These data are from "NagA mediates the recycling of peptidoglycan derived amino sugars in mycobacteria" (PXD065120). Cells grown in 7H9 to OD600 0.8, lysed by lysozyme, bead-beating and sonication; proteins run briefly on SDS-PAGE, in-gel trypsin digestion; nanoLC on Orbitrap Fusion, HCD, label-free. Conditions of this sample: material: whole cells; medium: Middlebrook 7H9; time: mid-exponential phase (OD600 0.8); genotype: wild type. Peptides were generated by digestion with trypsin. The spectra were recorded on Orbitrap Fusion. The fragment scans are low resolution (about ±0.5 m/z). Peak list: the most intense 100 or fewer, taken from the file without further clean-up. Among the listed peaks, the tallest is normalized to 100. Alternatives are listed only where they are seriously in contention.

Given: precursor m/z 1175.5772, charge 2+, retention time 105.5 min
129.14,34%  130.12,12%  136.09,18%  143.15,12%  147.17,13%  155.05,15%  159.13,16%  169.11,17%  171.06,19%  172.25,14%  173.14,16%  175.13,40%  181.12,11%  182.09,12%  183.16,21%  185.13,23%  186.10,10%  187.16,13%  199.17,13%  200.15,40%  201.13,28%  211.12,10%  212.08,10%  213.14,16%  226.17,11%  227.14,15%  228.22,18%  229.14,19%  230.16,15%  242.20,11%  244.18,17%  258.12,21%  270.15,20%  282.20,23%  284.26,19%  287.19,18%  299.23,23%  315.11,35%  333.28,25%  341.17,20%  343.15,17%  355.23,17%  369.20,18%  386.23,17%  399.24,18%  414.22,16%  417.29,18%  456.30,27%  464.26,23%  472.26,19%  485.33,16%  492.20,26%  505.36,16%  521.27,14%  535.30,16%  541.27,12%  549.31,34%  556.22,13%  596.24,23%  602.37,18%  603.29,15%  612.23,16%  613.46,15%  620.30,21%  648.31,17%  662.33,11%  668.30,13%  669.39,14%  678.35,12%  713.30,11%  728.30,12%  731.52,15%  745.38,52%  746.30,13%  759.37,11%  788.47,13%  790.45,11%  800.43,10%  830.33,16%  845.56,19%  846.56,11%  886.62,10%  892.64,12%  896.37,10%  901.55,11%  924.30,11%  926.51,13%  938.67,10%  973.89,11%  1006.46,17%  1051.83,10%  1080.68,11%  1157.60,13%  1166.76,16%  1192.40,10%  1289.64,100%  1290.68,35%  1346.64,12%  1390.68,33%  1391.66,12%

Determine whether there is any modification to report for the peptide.
Yes. The peptide carries the following: carbamidomethylation on C6.

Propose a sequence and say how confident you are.
#1 QAVGPC[Carbamidomethyl]YAITPWNFPLAMGTR [0.99]

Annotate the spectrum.
1289.64 -> y11, 745.38 -> y7, 175.13 -> y1, 200.15 -> b2, 1290.68 -> y11 13C, 1390.68 -> y12, 333.28 -> y3, 464.26 -> y4, 282.20 -> b3-NH3, 596.24 -> b6-NH3, 299.23 -> b3, 183.16 -> b2-NH3, 136.09 -> imm Y, 1006.46 -> y9, 648.31 -> y6, 1166.76 -> parent-H2O^2+, 830.33 -> b8-NH3, 535.30 -> y5, 159.13 -> imm W, 746.30 -> y7 13C, 1391.66 -> y12 13C, 182.09 -> b2-H2O, 759.37 -> b7-NH3

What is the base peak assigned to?
The peak at m/z 1289.64 is y11: the last 11 residues (PWNFPLAMGTR), charge 1+.

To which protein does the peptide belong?
Succinate semialdehyde dehydrogenase (MSMEI_5386, I7G7Z8), residues 144 to 164.

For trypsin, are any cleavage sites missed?
Missed cleavages: none.

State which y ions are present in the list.
y1, y3, y4, y5, y6, y7, y9, y11 and y12.